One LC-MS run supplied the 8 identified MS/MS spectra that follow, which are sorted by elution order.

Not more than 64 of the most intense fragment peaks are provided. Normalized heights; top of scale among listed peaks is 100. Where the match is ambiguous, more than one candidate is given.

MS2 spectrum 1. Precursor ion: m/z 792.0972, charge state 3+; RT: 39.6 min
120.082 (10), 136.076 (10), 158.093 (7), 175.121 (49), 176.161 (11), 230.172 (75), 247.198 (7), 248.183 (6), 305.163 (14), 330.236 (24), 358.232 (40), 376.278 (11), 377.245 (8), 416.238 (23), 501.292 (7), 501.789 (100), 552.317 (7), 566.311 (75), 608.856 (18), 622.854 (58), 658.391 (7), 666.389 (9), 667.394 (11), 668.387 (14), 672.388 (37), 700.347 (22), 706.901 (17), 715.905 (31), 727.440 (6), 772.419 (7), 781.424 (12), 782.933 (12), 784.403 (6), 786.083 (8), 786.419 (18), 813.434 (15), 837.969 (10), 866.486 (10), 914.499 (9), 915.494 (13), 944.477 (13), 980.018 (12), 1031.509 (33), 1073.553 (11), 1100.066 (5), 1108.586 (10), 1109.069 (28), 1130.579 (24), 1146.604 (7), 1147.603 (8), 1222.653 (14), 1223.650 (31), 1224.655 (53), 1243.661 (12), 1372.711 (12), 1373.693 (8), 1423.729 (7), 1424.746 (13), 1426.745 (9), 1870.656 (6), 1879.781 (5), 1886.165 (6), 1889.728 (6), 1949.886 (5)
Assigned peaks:
m/z 175.121: y1
m/z 700.347: y6
m/z 813.434: y7
m/z 944.477: y8
m/z 1031.509: y9
m/z 1130.579: y10
m/z 1243.661: y11
m/z 1372.711: y12
m/z 980.018: y15^2
m/z 416.238: b2
m/z 501.789: b5^2
m/z 566.311: b6^2
m/z 622.854: b7^2
m/z 672.388: b8^2
m/z 715.905: b9^2
m/z 781.424: b10^2
m/z 837.969: b11^2
m/z 866.486: b12^2
m/z 158.093: y1-NH3
m/z 305.163: y2-NH3
m/z 706.901: b9-H2O^2
m/z 772.419: b10-H2O^2
m/z 786.419: precursor-NH3^3
m/z 120.082: Imm-F
m/z 136.076: Imm-Y
m/z 230.172: tag ion
Match: (tmt)-ADK(tmt)NDEIVSMLGASYFR
Certainty: 99%
Chemical formula: C99[13C]8H170N24[15N]2O32S; Share of listed intensity explained: 60%; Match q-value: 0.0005; Residues the ladder does not order: A1-D2, K3-D5, A13-F16

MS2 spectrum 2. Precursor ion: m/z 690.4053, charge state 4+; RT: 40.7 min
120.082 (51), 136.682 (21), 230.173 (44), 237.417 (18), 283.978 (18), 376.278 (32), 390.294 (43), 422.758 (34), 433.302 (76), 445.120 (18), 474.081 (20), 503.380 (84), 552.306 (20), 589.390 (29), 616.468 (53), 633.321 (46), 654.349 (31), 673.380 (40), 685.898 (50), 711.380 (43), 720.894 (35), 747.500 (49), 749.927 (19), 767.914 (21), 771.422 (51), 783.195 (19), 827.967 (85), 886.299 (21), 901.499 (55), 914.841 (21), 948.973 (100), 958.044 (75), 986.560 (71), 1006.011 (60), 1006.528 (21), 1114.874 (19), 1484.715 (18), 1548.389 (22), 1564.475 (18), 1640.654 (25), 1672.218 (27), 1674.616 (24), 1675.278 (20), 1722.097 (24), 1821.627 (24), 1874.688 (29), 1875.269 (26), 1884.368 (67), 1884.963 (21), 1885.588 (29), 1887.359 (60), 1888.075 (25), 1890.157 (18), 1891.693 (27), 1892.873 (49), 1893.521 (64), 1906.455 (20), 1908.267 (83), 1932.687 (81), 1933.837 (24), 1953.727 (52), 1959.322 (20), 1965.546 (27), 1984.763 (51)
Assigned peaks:
m/z 376.278: y1
m/z 433.302: y2
m/z 589.390: y4
m/z 422.758: y7^2
m/z 673.380: b5
m/z 771.422: b13^2
m/z 827.967: b14^2
m/z 901.499: b15^2
m/z 958.044: b16^2
m/z 986.560: b17^2
m/z 685.898: precursor-H2O^4
m/z 120.082: Imm-F
m/z 230.173: tag ion
Match: (tmt)-AGLSDPNRPIGSFLFLGPTGVGK(tmt)
Certainty: 90%
Chemical formula: C121[13C]8H206N30[15N]2O34; Share of listed intensity explained: 28%; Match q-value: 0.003; Residues the ladder does not order: A1-D5, P6-F13, P18-T19, G20-V21

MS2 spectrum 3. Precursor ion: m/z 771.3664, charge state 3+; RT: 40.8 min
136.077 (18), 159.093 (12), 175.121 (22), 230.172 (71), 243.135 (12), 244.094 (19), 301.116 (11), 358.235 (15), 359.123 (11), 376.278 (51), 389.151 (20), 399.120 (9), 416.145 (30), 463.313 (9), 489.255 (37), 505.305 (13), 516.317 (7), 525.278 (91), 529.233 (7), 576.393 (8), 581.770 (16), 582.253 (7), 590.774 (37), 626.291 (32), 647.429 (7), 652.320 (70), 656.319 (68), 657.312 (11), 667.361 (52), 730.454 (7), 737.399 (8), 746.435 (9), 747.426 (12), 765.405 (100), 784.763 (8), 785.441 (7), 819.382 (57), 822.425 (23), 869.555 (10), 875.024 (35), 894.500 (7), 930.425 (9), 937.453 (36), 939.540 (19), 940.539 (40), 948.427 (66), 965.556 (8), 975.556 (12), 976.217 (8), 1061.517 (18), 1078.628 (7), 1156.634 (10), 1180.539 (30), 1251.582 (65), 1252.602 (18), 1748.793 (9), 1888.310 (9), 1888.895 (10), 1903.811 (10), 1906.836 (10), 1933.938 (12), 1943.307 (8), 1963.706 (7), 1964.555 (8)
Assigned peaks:
m/z 376.278: y1
m/z 525.278: y2
m/z 656.319: y3
m/z 819.382: y4
m/z 948.427: y5
m/z 1061.517: y6
m/z 489.255: b3
m/z 652.320: b4
m/z 765.405: b5
m/z 822.425: b6
m/z 937.453: b7
m/z 1180.539: b9
m/z 1251.582: b10
m/z 930.425: y5-H2O
m/z 243.135: int. IE
m/z 244.094: int. DQ
m/z 301.116: int. GDQ
m/z 359.123: int. DQD
m/z 416.145: int. GDQD
m/z 136.077: Imm-Y
m/z 230.172: tag ion
Match: [+229.1629]-GSDYIGDQDAIEYMC[+45.9877]K[+229.1629]
Certainty: 90%

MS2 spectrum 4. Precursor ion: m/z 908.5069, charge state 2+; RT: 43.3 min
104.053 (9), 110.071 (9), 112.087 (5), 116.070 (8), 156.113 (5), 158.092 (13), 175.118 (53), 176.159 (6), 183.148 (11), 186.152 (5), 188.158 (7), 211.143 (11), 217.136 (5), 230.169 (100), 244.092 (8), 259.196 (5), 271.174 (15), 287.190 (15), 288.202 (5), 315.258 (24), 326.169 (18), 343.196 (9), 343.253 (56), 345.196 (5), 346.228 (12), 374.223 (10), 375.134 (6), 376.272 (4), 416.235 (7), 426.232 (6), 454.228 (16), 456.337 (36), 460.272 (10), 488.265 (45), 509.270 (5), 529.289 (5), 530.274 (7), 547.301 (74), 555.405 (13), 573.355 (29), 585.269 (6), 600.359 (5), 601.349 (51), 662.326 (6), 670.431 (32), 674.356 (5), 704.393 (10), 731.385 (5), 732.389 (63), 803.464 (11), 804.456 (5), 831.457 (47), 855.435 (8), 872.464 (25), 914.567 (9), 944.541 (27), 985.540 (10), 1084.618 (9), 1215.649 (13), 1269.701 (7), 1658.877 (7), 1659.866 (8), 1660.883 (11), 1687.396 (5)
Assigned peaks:
m/z 175.118: y1
m/z 288.202: y2
m/z 547.301: y4
m/z 662.326: y5
m/z 872.464: y7
m/z 985.540: y8
m/z 1084.618: y9
m/z 1215.649: y10
m/z 287.190: b1
m/z 374.223: b2
m/z 488.265: b3
m/z 601.349: b4
m/z 732.389: b5
m/z 831.457: b6
m/z 944.541: b7
m/z 1269.701: b10
m/z 158.092: y1-NH3
m/z 271.174: y2-NH3
m/z 529.289: y4-H2O
m/z 530.274: y4-NH3
m/z 855.435: y7-NH3
m/z 259.196: a1
m/z 346.228: a2
m/z 460.272: a3
m/z 573.355: a4
m/z 704.393: a5
m/z 803.464: a6
m/z 183.148: int. LP-CO
m/z 211.143: int. LP
m/z 244.092: int. DQ
m/z 326.169: int. PLD
m/z 375.134: int. DQM
m/z 454.228: int. PLDQ
m/z 585.269: int. PLDQM
m/z 104.053: Imm-M
m/z 112.087: Imm-R-NH3
m/z 230.169: tag ion
Match: (tmt)-GSNLMVLPLDQMLR
Certainty: 99%
Chemical formula: C76[13C]4H139N20[15N]O22S2; Share of listed intensity explained: 72%; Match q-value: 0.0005; Residues the ladder does not order: P8-L9, Q11-M12

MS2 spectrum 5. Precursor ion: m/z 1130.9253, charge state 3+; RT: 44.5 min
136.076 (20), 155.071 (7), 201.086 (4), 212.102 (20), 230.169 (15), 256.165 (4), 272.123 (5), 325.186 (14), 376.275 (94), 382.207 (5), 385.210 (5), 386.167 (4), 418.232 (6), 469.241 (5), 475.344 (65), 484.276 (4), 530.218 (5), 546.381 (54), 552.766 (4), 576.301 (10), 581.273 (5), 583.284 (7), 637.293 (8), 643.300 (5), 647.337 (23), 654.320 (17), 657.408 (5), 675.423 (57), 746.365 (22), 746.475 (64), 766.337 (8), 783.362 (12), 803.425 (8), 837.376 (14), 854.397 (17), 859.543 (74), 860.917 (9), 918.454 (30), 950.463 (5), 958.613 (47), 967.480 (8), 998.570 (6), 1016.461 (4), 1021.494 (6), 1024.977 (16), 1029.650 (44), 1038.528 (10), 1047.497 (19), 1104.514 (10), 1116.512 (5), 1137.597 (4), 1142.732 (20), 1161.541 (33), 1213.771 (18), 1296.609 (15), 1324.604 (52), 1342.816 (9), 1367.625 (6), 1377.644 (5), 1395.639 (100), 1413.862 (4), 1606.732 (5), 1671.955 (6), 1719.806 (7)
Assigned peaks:
m/z 376.275: y1
m/z 475.344: y2
m/z 546.381: y3
m/z 675.423: y4
m/z 859.543: y6
m/z 958.613: y7
m/z 1029.650: y8
m/z 1142.732: y9
m/z 1213.771: y10
m/z 1342.816: y11
m/z 1413.862: y12
m/z 1671.955: y15
m/z 998.570: y18^2
m/z 418.232: b2
m/z 576.301: b4
m/z 647.337: b5
m/z 803.425: b7
m/z 918.454: b8
m/z 1047.497: b9
m/z 1104.514: b10
m/z 1161.541: b11
m/z 1324.604: b12
m/z 1395.639: b13
m/z 1606.732: b15
m/z 1719.806: b16
m/z 657.408: y4-H2O
m/z 1296.609: a12
m/z 201.086: int. AE
m/z 212.102: int. PN
m/z 256.165: int. ALA
m/z 272.123: int. VGD
m/z 325.186: int. PNL
m/z 382.207: int. PNLG
m/z 385.210: int. AEAL
m/z 386.167: int. NAEA
m/z 469.241: int. PNLGS
m/z 583.284: int. PNLGSN
m/z 136.076: Imm-Y
m/z 230.169: tag ion
Match: (tmt)-GMGTAVGDEGGYAPNLGSNAEALAVIAEAVK(tmt)
Certainty: 90%
Chemical formula: C141[13C]8H242N36[15N]2O49S; Share of listed intensity explained: 77%; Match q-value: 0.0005; Residues the ladder does not order: G1-M2, G3-T4, V6-G7, P14-N15, G17-N19, I26-A27

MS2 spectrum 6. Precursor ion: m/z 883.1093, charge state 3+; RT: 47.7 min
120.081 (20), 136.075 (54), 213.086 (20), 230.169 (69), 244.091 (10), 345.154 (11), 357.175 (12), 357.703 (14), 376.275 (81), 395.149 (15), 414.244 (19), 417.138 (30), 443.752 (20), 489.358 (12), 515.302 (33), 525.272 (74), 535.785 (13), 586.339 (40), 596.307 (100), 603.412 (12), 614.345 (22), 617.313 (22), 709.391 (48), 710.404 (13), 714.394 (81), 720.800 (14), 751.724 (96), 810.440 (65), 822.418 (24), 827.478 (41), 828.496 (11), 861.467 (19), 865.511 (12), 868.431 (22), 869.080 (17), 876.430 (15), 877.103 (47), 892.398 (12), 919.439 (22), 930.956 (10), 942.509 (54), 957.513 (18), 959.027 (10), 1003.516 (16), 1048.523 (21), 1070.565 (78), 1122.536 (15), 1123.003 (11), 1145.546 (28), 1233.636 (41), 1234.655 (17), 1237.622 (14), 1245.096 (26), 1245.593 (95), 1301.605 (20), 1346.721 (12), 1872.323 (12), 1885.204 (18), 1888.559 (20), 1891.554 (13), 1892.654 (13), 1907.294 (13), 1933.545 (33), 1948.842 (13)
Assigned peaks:
m/z 376.275: y1
m/z 525.272: y2
m/z 596.307: y3
m/z 709.391: y4
m/z 810.440: y5
m/z 957.513: y6
m/z 1301.605: y9
m/z 515.302: b3
m/z 586.339: b4
m/z 714.394: b5
m/z 827.478: b6
m/z 942.509: b7
m/z 1070.565: b8
m/z 1233.636: b9
m/z 1346.721: b10
m/z 877.103: precursor-H2O^3
m/z 244.091: int. DQ
m/z 357.175: int. QLD
m/z 120.081: Imm-F
m/z 136.075: Imm-Y
m/z 230.169: tag ion
Match: [+229.1629]-DGLAQLDQYIDDNFTLAC[+45.9877]K[+229.1629]
Certainty: 90%

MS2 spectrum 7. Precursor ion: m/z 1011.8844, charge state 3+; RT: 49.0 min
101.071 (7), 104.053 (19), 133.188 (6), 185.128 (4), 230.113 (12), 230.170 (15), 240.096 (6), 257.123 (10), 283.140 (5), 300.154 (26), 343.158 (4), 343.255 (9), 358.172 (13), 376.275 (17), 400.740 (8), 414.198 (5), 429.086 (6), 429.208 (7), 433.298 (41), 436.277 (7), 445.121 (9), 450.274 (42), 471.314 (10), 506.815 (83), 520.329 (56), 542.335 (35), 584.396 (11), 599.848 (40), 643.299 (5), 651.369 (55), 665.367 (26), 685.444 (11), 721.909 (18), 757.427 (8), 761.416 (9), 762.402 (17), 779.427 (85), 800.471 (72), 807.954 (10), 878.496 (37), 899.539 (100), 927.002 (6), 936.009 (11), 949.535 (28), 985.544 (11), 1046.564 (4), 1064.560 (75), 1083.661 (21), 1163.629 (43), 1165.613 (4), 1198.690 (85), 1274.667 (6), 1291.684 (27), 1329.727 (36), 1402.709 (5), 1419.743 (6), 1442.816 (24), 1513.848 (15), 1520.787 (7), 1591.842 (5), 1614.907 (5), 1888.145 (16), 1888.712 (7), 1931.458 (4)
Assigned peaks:
m/z 376.275: y1
m/z 433.298: y2
m/z 520.329: y3
m/z 651.369: y4
m/z 779.427: y5
m/z 878.496: y6
m/z 949.535: y7
m/z 1064.560: y8
m/z 1163.629: y9
m/z 1291.684: y10
m/z 1419.743: y11
m/z 1520.787: y12
m/z 1591.842: y13
m/z 343.255: b1
m/z 471.314: b2
m/z 584.396: b3
m/z 685.444: b4
m/z 800.471: b5
m/z 899.539: b6
m/z 1083.661: b8
m/z 1198.690: b9
m/z 1329.727: b10
m/z 1442.816: b11
m/z 1513.848: b12
m/z 1614.907: b13
m/z 761.416: y5-H2O
m/z 762.402: y5-NH3
m/z 1274.667: y10-NH3
m/z 1402.709: y11-NH3
m/z 185.128: int. IA
m/z 230.113: int. TQ
m/z 257.123: int. QQ
m/z 300.154: int. IAD
m/z 343.158: int. QVD
m/z 358.172: int. TQQ
m/z 414.198: int. QVDA
m/z 429.208: int. ATQQ
m/z 101.071: Imm-Q
m/z 104.053: Imm-M
m/z 230.170: tag ion
Match: (tmt)-IQLTDVIADMIATQQVDAVQMSGK(tmt)
Certainty: 90%
Chemical formula: C125[13C]8H227N31[15N]2O42S2; Share of listed intensity explained: 73%; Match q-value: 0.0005; Residues the ladder does not order: I7-A8

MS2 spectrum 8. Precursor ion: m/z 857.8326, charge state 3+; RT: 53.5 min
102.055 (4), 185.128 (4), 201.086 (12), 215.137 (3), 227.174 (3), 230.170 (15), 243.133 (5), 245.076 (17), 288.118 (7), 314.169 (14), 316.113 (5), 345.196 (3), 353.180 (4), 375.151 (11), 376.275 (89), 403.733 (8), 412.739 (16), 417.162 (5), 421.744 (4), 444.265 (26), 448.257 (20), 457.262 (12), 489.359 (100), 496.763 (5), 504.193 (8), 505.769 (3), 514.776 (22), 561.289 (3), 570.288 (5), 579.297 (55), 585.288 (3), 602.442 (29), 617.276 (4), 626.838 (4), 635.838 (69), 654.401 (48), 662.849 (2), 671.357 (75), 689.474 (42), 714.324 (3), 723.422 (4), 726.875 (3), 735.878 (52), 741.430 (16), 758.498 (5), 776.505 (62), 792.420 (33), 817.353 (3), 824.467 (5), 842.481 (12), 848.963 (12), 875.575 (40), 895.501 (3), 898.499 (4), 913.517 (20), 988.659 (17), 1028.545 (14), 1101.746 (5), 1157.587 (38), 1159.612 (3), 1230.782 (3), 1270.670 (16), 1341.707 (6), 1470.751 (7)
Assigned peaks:
m/z 376.275: y1
m/z 489.359: y2
m/z 602.442: y3
m/z 689.474: y4
m/z 776.505: y5
m/z 875.575: y6
m/z 988.659: y7
m/z 1101.746: y8
m/z 1230.782: y9
m/z 345.196: b1
m/z 444.265: b2
m/z 654.401: b4
m/z 741.430: b5
m/z 842.481: b6
m/z 913.517: b7
m/z 1028.545: b8
m/z 1157.587: b9
m/z 1270.670: b10
m/z 1341.707: b11
m/z 1470.751: b12
m/z 758.498: y5-H2O
m/z 723.422: b5-H2O
m/z 824.467: b6-H2O
m/z 895.501: b7-H2O
m/z 185.128: int. LA
m/z 201.086: int. AE
m/z 215.137: int. EL-CO
m/z 227.174: int. LL
m/z 243.133: int. EL
m/z 245.076: int. DE
m/z 288.118: int. TAD
m/z 314.169: int. ELA
m/z 316.113: int. ADE
m/z 375.151: int. STAD
m/z 417.162: int. TADE
m/z 585.288: int. PISTAD
m/z 102.055: Imm-E
m/z 230.170: tag ion
Match: (tmt)-DVPISTADELAELLVSSLLK(tmt)
Certainty: 90%
Chemical formula: C110[13C]8H201N23[15N]2O37; Share of listed intensity explained: 62%; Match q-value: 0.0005; Residues the ladder does not order: P3-I4

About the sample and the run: Digestion of the proteins employed trypsin. Precursors were fragmented using HCD.